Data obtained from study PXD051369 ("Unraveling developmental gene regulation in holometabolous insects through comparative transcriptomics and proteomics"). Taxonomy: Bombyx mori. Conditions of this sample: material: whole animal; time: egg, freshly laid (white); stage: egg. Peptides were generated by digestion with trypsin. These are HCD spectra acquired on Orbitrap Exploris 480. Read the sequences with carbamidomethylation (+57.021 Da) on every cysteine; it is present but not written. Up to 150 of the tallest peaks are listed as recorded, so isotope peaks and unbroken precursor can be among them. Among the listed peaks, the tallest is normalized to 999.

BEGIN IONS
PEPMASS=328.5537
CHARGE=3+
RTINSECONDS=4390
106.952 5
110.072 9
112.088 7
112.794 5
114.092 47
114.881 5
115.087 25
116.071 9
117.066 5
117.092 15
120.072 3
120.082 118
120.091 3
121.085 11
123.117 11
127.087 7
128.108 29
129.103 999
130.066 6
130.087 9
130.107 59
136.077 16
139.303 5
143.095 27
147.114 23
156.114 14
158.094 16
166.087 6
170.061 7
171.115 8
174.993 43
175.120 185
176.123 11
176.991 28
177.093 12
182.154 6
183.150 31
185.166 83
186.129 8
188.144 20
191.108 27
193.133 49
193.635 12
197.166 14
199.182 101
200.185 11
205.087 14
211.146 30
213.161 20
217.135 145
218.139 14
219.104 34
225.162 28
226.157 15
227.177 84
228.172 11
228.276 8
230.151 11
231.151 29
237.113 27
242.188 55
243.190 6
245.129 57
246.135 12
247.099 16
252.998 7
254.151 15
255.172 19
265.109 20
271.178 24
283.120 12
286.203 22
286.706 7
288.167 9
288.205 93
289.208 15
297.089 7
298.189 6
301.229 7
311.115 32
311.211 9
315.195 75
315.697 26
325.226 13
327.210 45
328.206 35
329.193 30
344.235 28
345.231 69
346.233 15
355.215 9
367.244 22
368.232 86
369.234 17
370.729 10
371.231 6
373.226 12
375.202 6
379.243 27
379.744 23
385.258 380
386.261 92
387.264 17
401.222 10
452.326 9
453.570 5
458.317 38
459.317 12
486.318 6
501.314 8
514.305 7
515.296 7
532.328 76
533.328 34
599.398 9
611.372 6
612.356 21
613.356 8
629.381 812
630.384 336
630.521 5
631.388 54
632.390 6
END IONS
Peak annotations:
y1 175.12
y2 288.21
y3 385.26
y3++ 193.13
y4 532.33
y5 629.38
y5++ 315.20
y6++ 379.24
b2 227.18
b4 452.33
b5 599.40
y1-NH3 158.09
y2-NH3 271.18
y3-NH3 368.23
y5-NH3 612.36
y6-NH3++ 370.73
a2 199.18
internal PL-CO 183.15
internal PL 211.15
internal PF-CO 217.14
internal KP 226.16
internal LK 242.19
internal PF 245.13
internal KPF 373.23
imm R-NH3 112.09
imm F 120.08
imm F iso1 121.09
y1 iso1 176.12
y3++ iso1 193.64
a2 iso1 200.19
internal PF-CO iso1 218.14
internal LK iso1 243.19
internal PF iso1 246.14
y2 iso1 289.21
y5++ iso1 315.70
y3-NH3 iso1 369.23
y6-NH3++ iso1 371.23
y6++ iso1 379.74
y3 iso1 386.26
y3 iso2 387.26
y4 iso1 533.33
y5-NH3 iso1 613.36
y5 iso1 630.38
y5 iso2 631.39
y5 iso3 632.39
Assignment: LLKPFPLR
Reliability: 99%
Mods: none | Formula: C49H82N12O9 | Calculated monoisotopic mass: 982.6328 Da | Mass error: +6.6 ppm | Intensity explained: 58% | Cleavages seen: 6 of 7 | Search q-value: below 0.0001 | From protein: Uncharacterized protein (A0A8R1WLT4) | Residues: 403-410 | Order not shown by the fragments: none